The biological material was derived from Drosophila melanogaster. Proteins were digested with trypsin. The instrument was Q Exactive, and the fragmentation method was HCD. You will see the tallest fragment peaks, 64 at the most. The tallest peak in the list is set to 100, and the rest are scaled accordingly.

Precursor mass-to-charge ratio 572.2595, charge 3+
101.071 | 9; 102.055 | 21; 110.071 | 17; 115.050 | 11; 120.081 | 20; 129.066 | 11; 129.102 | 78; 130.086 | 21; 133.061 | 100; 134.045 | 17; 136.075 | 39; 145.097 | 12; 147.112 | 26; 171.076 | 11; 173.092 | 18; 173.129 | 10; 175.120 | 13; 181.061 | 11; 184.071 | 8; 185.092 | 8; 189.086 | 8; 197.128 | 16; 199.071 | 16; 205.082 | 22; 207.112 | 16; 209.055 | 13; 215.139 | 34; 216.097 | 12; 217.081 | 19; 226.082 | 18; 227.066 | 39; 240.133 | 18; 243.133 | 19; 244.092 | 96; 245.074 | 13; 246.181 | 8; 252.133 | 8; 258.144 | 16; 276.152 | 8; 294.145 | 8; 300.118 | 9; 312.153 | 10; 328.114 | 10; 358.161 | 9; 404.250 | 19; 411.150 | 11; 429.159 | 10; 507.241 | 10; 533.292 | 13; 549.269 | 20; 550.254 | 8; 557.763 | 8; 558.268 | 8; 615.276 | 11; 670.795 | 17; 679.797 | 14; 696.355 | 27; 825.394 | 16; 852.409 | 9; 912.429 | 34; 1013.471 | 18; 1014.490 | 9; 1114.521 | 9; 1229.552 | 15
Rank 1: DQIEDTTSEYEKEK
Estimated confidence: 0.99
Modified residues: none; Precursor mass error: -0.8 ppm; Cleavages seen: 12 of 13; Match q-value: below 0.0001; Species: Drosophila melanogaster; Measured neutral mass: 1713.757 Da; Order not shown by the fragments: D1-Q2
Fragment matches:
101.071 | 9 imm Q; 102.055 | 21 imm E; 110.071 | 17 unassigned; 115.050 | 11 unassigned; 120.081 | 20 unassigned; 129.066 | 11 unassigned; 129.102 | 78 y1-H2O+; 130.086 | 21 y1-NH3+; 133.061 | 100 unassigned; 134.045 | 17 unassigned; 136.075 | 39 imm Y; 145.097 | 12 unassigned; 147.112 | 26 y1+; 171.076 | 11 int. TS-H2O; 173.092 | 18 unassigned; 173.129 | 10 unassigned; 175.120 | 13 unassigned; 181.061 | 11 unassigned; 184.071 | 8 unassigned; 185.092 | 8 unassigned; 189.086 | 8 int. TS; 197.128 | 16 unassigned; 199.071 | 16 int. DT-H2O; 205.082 | 22 unassigned; 207.112 | 16 unassigned; 209.055 | 13 unassigned; 215.139 | 34 int. IE-CO; 216.097 | 12 a2+; 217.081 | 19 int. DT; 226.082 | 18 b2-H2O+; 227.066 | 39 b2-NH3+; 240.133 | 18 unassigned; 243.133 | 19 int. IE; 244.092 | 96 b2+; 245.074 | 13 int. ED; 246.181 | 8 unassigned; 252.133 | 8 unassigned; 258.144 | 16 y2-H2O+; 276.152 | 8 y2+; 294.145 | 8 unassigned; 300.118 | 9 unassigned; 312.153 | 10 unassigned; 328.114 | 10 unassigned; 358.161 | 9 int. IED; 404.250 | 19 y3+; 411.150 | 11 unassigned; 429.159 | 10 unassigned; 507.241 | 10 y8++; 533.292 | 13 y4+; 549.269 | 20 unassigned; 550.254 | 8 unassigned; 557.763 | 8 y9++; 558.268 | 8 y9++ 13C; 615.276 | 11 y10++; 670.795 | 17 y11-H2O++; 679.797 | 14 y11++; 696.355 | 27 y5+; 825.394 | 16 y6+; 852.409 | 9 unassigned; 912.429 | 34 y7+; 1013.471 | 18 y8+; 1014.490 | 9 unassigned; 1114.521 | 9 y9+; 1229.552 | 15 y10+